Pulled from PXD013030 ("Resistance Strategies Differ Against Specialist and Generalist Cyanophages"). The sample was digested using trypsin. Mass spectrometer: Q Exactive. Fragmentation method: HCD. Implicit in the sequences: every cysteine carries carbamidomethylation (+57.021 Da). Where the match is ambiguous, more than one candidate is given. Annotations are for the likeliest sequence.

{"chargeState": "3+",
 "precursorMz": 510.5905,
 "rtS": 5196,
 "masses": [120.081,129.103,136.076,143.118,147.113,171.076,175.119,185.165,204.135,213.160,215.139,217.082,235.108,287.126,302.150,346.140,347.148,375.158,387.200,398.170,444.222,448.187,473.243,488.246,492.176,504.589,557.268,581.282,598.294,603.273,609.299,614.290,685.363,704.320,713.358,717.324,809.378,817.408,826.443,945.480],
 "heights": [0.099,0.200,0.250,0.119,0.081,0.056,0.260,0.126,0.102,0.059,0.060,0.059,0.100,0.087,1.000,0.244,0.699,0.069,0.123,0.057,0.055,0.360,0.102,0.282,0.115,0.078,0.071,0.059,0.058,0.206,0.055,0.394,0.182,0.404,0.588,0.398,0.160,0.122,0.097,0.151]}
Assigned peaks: b2-NH3(2+) at 120.08 | y1 at 175.12 | y3 at 387.20 | y4 at 488.25 | prec-H2O(3+) at 504.59 | b5 at 557.27 | y5 at 603.27 | b6 at 614.29 | a7 at 685.36 | y6 at 704.32 | b7 at 713.36 | y7 at 817.41 | b8 at 826.44
Call: RVDADGVITDTPDR [0.99]
Elemental formula: C62H104N20O25; Monoisotopic mass: 1528.7481 Da; Error: +1.0 ppm; Intensity explained: 37%; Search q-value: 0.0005; Order not fixed by the main ion series: R1-D5, P12-D13